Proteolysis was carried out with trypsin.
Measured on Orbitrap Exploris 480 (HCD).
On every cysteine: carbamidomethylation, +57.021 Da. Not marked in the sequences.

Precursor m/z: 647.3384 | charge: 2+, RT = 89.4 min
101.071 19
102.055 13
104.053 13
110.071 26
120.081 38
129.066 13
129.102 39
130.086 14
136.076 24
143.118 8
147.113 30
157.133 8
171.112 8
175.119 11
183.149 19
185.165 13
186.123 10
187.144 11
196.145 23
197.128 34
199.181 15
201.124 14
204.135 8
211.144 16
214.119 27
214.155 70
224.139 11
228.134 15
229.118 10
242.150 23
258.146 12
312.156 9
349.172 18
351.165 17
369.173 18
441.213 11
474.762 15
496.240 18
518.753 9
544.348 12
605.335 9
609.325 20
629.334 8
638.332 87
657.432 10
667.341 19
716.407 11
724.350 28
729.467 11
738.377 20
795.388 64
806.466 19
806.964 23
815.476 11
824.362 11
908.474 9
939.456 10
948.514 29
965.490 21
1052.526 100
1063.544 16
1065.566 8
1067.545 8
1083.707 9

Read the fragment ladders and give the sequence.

The precursor at m/z 647.3384, charge 2+, has a neutral mass of 1292.662 Da.

From a start of water plus a proton (19.018), the y ions read from the C-terminal end:
y1 147.113: +128.095 = K
y3 349.172: +202.059 = a gap that fits A + M, or D + S (order open)
y4 496.240: +147.068 = F
y5 609.325: +113.085 = L/I
y6 724.350: +115.025 = D
y7 795.388: +71.038 = A
y8 908.474: +113.086 = L/I
y9 965.490: +57.016 = G
y10 1052.526: +87.036 = S
Taking the last y ion from MH+ leaves 241.14 = a gap that fits L/I + Q (order open)

What the steps support is [241.14]SGLADLF[202.059]K; they leave the rest open. I and L are not distinguished.

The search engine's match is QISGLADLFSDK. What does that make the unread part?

241.14 = QI (calculated 241.143)
202.059 = SD (calculated 202.059)
Calculated mass 1292.661 Da; observed 1292.662 Da.

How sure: 99%
Matched peaks: 101.07 -> a1, 120.08 -> imm. F, 129.10 -> y1-H2O, 130.09 -> y1-NH3, 143.12 -> int. GL-CO, 147.11 -> y1, 171.11 -> int. GL, 201.12 -> int. IS, 214.16 -> a2, 224.14 -> b2-H2O, 229.12 -> int. DL, 242.15 -> b2, 258.15 -> int. ISG, 312.16 -> b3-NH3, 349.17 -> y3, 369.17 -> b4-NH3, 496.24 -> y4, 609.33 -> y5, 638.33 -> precursor-H2O^2, 667.34 -> b7-H2O, 724.35 -> y6, 795.39 -> y7, 908.47 -> y8, 965.49 -> y9, 1052.53 -> y10